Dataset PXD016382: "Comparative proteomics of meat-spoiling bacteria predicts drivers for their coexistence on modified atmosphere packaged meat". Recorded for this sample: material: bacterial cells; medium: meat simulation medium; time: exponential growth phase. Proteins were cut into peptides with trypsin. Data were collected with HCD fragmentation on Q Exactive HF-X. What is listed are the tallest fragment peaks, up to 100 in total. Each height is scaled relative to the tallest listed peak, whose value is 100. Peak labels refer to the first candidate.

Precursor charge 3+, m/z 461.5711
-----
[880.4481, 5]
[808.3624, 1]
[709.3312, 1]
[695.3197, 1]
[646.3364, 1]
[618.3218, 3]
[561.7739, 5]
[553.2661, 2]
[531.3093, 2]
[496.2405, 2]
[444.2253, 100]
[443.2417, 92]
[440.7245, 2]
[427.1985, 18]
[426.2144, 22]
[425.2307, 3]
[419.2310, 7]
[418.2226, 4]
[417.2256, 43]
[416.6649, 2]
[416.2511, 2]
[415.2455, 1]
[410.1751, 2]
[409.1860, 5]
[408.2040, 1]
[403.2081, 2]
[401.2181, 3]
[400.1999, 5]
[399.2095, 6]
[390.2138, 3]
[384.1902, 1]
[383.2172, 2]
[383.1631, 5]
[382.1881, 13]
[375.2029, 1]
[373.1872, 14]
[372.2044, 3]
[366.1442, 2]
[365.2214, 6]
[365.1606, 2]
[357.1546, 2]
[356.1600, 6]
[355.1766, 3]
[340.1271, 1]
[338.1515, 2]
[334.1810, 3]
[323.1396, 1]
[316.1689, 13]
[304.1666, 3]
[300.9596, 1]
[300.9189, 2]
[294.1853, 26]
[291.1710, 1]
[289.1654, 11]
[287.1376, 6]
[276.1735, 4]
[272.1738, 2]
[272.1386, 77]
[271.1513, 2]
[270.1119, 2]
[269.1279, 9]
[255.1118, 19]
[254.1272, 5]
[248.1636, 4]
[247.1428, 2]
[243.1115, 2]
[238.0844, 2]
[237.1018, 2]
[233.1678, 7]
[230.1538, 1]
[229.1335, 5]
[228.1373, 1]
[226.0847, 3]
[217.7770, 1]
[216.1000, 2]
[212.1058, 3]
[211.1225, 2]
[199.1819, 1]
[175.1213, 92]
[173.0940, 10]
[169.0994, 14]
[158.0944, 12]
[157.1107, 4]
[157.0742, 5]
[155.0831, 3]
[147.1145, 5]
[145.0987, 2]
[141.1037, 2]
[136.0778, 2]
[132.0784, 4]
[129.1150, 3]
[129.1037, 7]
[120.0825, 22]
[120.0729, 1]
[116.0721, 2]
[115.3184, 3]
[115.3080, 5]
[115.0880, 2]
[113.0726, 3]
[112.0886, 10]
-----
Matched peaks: 175.12 [y1 +R], 289.17 [y2 +N], 403.21 [y3 +N], 531.31 [y4 +K], 646.34 [y5 +D], 880.45 [y7 +SF], 440.72 [y7^2], 561.77 [y9^2 +NQ], 618.32 [y10^2 +L], 375.20 [b3 +FLN], 157.11 [y1-H2O], 158.09 [y1-NH3], 272.14 [y2-NH3], 496.24 [y8-NH3^2], 553.27 [y9-NH3^2], 233.17 [a2], 112.09 [imm(R-NH3)], 120.08 [imm(F)], 129.12 [imm(R)]
Potential peptides:
  FLNQSFDKNNR - confident, 99%
Modifications: none; Chemical formula: C60H91N19O19; Error: +12.7 ppm; Matched intensity: 31%; Backbone bonds with an ion: 9 of 10; Measured neutral mass: 1381.691 Da